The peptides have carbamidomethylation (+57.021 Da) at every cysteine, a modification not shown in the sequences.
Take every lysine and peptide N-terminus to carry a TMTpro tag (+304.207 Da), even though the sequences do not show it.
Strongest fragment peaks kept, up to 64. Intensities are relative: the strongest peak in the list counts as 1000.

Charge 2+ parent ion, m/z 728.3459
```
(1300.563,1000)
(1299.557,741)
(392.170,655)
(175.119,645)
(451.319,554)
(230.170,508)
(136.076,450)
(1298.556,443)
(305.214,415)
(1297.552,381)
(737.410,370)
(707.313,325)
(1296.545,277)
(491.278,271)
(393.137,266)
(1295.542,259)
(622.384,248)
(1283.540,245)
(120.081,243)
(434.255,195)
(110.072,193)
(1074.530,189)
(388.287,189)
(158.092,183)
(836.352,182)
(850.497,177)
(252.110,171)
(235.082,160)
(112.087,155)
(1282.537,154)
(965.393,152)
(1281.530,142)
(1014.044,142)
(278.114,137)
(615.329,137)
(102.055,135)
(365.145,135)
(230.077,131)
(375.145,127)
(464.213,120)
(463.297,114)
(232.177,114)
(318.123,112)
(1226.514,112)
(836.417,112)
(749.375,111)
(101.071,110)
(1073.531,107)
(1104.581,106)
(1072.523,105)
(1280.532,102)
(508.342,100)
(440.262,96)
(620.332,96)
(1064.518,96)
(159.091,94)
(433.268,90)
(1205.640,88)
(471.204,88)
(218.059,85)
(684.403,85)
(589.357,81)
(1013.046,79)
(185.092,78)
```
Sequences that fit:
- WEESVEGCR (0.99)
PTMs: only the fixed ones
Theoretical neutral mass: 1454.6785 Da
Precursor error: -0.8 ppm
Intensity explained: 27%
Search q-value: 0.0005
Precursor neutral mass: 1454.677 Da
Order taken from the database: V5-E6, G7-C8
Matched peaks:
175.119: y1
392.170: y3
707.313: y6
836.352: y7
965.393: y8
620.332: b2
749.375: b3
836.417: b4
1064.518: b6
158.092: y1-NH3
318.123: y2-NH3
375.145: y3-NH3
463.297: a1
102.055: imm(E)
112.087: imm(R-NH3)
159.091: imm(W)
305.214: cleaved tag

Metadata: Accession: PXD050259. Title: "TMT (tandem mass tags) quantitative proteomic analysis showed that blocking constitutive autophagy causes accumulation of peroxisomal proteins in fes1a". Origin (species): Arabidopsis thaliana. Recorded for this sample: material: seedlings; medium: MS solid medium. Protease used: trypsin. Fragmentation by HCD; spectra measured on Q Exactive HF.